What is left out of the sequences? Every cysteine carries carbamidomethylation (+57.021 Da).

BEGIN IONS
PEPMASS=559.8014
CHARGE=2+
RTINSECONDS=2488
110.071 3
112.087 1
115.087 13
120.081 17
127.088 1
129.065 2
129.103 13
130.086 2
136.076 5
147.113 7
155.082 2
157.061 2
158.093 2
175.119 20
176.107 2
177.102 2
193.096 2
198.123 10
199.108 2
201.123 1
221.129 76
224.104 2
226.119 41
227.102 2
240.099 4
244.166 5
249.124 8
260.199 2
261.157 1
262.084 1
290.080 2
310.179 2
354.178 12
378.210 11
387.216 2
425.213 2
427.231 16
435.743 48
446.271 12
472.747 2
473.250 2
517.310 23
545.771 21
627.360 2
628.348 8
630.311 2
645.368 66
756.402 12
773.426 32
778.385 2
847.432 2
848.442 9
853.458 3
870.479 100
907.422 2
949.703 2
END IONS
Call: TFPQQAGTIR (99%)
Elemental formula: C49H79N15O15; Explained intensity: 81%; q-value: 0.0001; Protein match: Eukaryotic translation initiation factor 5A-2 (Q9AXQ5); Protein positions: 19-28
Ion assignments: 112.087 [immonium R-NH3] | 120.081 [immonium F] | 129.065 [int(AG)] | 158.093 [y1-NH3] | 175.119 [y1] | 198.123 [int(PQ-CO)] | 221.129 [a2] | 226.119 [int(PQ)] | 249.124 [b2] | 354.178 [int(PQQ)] | 378.210 [y7-H2O²⁺] | 387.216 [y7²⁺] | 425.213 [int(PQQA)] | 427.231 [y8-NH3²⁺] | 435.743 [y8²⁺] | 446.271 [y4] | 517.310 [y5] | 627.360 [y6-H2O] | 628.348 [y6-NH3] | 645.368 [y6] | 756.402 [y7-NH3] | 773.426 [y7] | 853.458 [y8-NH3] | 870.479 [y8]

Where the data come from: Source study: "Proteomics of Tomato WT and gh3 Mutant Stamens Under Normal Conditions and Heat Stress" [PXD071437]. The sample was sourced from Solanum lycopersicum. Experimental condition: strain: Micro-Tom; material: stamens from 10 mm floral buds. Proteins were digested with trypsin. Which instrument? Q Exactive.